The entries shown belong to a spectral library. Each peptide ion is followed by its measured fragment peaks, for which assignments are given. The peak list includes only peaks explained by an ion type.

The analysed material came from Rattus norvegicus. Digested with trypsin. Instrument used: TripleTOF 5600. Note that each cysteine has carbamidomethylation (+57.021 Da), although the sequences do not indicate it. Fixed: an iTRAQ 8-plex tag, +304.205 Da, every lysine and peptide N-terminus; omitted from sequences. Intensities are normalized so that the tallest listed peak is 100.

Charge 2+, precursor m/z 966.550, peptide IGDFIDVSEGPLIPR
255.145(70.0%) [y2-17]
272.170(77.8%) [y2]
305.210(72.8%) [tag ion]
390.302(53.2%) [a1]
418.304(58.7%) [b1]
590.334(100.0%) [b3]
595.389(23.8%) [y5]
652.420(70.8%) [y6]
1082.582(17.5%) [y10]
1342.748(49.9%) [y12]
1457.765(17.9%) [y13]
Confidence: very strong

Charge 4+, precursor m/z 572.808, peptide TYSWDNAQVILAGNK
101.071(28.1%) [Imm-Q]
136.074(62.4%) [Imm-Y]
159.090(78.0%) [Imm-W]
305.209(60.1%) [tag ion]
406.254(71.6%) [b1]
451.319(74.6%) [y1]
541.337(37.4%) [a2]
551.306(41.4%) [b2-18]
565.357(34.5%) [y2]
569.314(100.0%) [b2]
605.352(32.2%) [y3-17]
622.382(99.4%) [y3]
628.358(28.1%) [a3]
693.425(44.0%) [y4]
806.496(64.9%) [y5]
824.421(24.9%) [b4-18]
957.441(33.6%) [b5]
Confidence: very strong